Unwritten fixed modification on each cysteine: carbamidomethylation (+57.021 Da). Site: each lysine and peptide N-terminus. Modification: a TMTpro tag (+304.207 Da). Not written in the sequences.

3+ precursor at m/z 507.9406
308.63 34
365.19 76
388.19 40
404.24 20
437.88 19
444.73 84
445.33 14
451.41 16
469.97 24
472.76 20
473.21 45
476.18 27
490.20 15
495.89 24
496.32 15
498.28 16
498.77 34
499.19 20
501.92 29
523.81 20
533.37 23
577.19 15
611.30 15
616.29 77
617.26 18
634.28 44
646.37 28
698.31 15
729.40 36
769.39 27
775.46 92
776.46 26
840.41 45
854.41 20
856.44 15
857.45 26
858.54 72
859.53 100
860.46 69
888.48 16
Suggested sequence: IDLEIGTGEDR
Confidence: 99%
Chemical formula: C58[13C]7H109N15[15N]2O24 | Calculated mass: 1520.8007 Da | Mass error: -0.5 ppm | Matched intensity: 33% | Bonds covered: 6 of 10 | Protein: Cellulosomal protein (KY5_6410c, A0A291QIP1) | Protein's organism: Streptomyces formicae | Measured neutral mass: 1520.800 Da | Stretches of unproven order: I1-D2, G8-R11
Fragment matches: 775.46 b4 | 444.73 b5(2+) | 473.21 b6(2+) | 634.28 y6 | 501.92 p-H2O(3+) | 646.37 b3 | 476.18 y4 | 776.46 b4 isotope | 533.37 b2 | 523.81 b7(2+) | 888.48 b5 | 577.19 y5

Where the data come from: Organism(s): Streptomyces formicae. Sample details: material: whole-cell biomass; medium: SFM agar; time: 5 days growth. Protease: trypsin. MS instrument: Orbitrap Eclipse | fragmentation: CID. Fragment m/z values are accurate only to about 0.5.